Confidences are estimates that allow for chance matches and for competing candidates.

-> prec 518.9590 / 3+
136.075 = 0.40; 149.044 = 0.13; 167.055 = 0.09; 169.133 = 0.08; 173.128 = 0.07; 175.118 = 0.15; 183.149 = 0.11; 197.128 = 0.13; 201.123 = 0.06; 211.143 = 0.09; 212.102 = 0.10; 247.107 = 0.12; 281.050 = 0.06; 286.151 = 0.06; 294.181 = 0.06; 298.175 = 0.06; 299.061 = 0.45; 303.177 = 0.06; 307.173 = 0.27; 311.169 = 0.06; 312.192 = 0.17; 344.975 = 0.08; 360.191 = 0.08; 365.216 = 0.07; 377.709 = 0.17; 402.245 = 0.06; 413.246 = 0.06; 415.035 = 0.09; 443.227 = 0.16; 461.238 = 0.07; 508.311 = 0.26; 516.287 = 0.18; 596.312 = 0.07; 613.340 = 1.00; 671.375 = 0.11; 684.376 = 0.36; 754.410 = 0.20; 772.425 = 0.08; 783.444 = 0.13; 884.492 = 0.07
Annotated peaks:
136.075 imm Y
169.133 internal-PV-CO
173.128 internal-TV-CO
175.118 y1+
183.149 a2+
197.128 internal-PV
201.123 internal-TV
211.143 b2+
212.102 internal-PN
286.151 y2-NH3+
294.181 b3-H2O+
298.175 internal-TPV
303.177 y2+
307.173 y5++
311.169 internal-PNV
312.192 b3+
360.191 internal-PVY
402.245 y3+
461.238 internal-TPVY
508.311 b5+
516.287 y4+
596.312 y5-NH3+
613.340 y5+
671.375 b6+
684.376 y6+
754.410 b7-H2O+
772.425 b7+
783.444 y7+
884.492 y8+
Peptide call: PITPVYTVAPNVQR - 99%
Modifications: none
Theoretical neutral mass: 1553.8566 Da
Backbone bonds with an ion: 11 of 13
Order not shown by the fragments: P1-I2, P4-V5

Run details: Biological source: Homo sapiens. Sample details: run type: fraction series; strain: MHCC97H; material: cells; health: hepatocellular carcinoma; method: Q Exactive, data-dependent LC-MS/MS. Method used for fragmentation: HCD.